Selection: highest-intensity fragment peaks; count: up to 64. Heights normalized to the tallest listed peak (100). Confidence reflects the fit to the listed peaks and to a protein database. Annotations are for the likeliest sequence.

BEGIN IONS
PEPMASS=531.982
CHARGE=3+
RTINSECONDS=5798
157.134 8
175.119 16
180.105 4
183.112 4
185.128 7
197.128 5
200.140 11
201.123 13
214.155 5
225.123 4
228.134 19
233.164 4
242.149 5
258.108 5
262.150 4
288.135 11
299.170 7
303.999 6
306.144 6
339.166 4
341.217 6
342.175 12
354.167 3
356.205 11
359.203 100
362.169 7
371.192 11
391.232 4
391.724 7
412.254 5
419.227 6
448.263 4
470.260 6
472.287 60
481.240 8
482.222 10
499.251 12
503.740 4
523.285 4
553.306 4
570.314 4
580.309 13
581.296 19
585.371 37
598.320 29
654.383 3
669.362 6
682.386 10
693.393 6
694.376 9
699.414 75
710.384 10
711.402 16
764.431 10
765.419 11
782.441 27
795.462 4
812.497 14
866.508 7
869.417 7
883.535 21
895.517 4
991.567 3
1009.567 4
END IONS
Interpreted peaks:
175.119 y1 +R
262.150 y2 +S
359.203 y3 +P
180.105 y3^2
472.287 y4 +L
585.371 y5 +L
699.414 y6 +N
812.497 y7 +I
883.535 y8 +A
242.149 b2 +QL
371.192 b3 +E
499.251 b4 +Q
598.320 b5 +V
711.402 b6 +I
782.441 b7 +A
895.517 b8 +I
1009.567 b9 +N
342.175 y3-NH3
228.134 y4-NH3^2
682.386 y6-NH3
866.508 y8-NH3
225.123 b2-NH3
354.167 b3-NH3
481.240 b4-H2O
482.222 b4-NH3
580.309 b5-H2O
581.296 b5-NH3
693.393 b6-H2O
694.376 b6-NH3
764.431 b7-H2O
765.419 b7-NH3
214.155 a2
157.134 internal IA-CO
185.128 internal IA
258.108 internal EQ
299.170 internal AIN
341.217 internal QVI
412.254 internal QVIA
470.260 internal LEQV
Potential peptides: {"QLEQVIAINLLPSR": "99%"}
PTMs: none; Theoretical neutral mass: 1592.9250 Da; Intensity explained: 80%; From protein: Fibrinogen alpha chain (FGA, P02672); Protein positions: 206-219; Protein's organism: Bos taurus; Precursor neutral mass: 1592.924 Da; Order taken from the database: Q1-L2

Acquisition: Species: Bos taurus. Experimental condition: material: testes parenchyma. Peptides were generated by digestion with trypsin. Acquisition: HCD on Q Exactive.